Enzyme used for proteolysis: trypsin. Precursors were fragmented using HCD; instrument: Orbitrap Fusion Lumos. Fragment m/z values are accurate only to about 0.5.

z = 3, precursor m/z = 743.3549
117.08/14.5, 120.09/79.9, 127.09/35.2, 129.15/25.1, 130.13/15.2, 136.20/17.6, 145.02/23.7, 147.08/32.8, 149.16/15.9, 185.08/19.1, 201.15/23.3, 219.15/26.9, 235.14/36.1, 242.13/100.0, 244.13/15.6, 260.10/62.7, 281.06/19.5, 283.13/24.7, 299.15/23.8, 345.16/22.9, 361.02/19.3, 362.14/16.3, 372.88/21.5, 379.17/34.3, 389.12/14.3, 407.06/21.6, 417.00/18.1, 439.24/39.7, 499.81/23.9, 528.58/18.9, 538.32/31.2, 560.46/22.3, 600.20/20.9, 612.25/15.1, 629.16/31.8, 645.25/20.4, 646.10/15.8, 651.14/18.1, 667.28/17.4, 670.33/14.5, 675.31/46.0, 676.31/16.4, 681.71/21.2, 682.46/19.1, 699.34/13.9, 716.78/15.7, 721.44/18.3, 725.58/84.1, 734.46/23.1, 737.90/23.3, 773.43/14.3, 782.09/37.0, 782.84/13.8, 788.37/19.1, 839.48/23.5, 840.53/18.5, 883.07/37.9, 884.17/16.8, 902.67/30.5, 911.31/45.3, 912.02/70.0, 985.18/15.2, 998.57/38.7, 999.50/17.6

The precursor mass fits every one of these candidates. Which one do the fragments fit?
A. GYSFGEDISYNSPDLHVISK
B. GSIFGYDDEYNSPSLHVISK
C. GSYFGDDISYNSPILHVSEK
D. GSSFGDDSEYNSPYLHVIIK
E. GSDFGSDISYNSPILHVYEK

Answer: E, GSDFGSDISYNSPILHVYEK. Matched b and y ions stand at 2 for A, 5 for B, 3 for C, 12 for D and 18 for E.

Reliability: confident, 99%
Peak assignments: 147.08: y1 | 439.24: y3 | 538.32: y4 | 675.31: y5 | 788.37: y6 | 998.57: y8 | 499.81: y8(2+) | 600.20: y10(2+) | 725.58: y12(2+) | 782.09: y13(2+) | 839.48: y14(2+) | 883.07: y15(2+) | 911.31: y16(2+) | 985.18: y17(2+) | 145.02: b2 | 260.10: b3 | 129.15: y1-18 | 127.09: b2-18 | 389.12: b4-18 | 117.08: a2 | 120.09: F immonium | 136.20: Y immonium | 676.31: y5+i | 999.50: y8+i